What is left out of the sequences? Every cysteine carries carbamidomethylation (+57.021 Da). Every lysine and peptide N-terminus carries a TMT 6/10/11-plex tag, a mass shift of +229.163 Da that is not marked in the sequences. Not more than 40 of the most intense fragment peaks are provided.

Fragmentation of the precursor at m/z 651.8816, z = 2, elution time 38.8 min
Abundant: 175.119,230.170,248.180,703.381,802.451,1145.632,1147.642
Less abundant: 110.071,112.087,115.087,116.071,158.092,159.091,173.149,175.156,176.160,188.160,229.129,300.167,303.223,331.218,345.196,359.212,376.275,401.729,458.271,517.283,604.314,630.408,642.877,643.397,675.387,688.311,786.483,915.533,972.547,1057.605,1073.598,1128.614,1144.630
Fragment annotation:
- 175.119: y1+
- 786.483: y8+
- 458.271: y9++
- 972.547: y10+
- 331.218: b1+
- 517.283: b3+
- 604.314: b4+
- 703.381: b5+
- 802.451: b6+
- 915.533: b7+
- 1057.605: b9+
- 158.092: y1-NH3+
- 229.129: y2-NH3+
- 300.167: y3-NH3+
- 303.223: a1+
- 675.387: a5+
- 642.877: precursor-H2O++
- 112.087: imm. R-NH3
- 230.170: intact tag
ID: TGESVVIAAAR (firm)
Modifications: only the fixed ones
Molecular formula: C53[13C]4H100N15[15N]O18
Bond coverage: 9 of 10
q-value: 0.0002
Protein: Nicastrin (NCSTN, A0A669DGX2)
Location: 243-253
Stretches of unproven order: none

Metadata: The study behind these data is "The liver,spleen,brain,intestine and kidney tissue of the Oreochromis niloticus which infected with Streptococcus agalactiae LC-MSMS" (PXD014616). The origin of the sample is Oreochromis niloticus niloticus. Sample conditions: fraction: 10. Protease used: trypsin. Peptides were fragmented with HCD and the spectra were recorded on Q Exactive.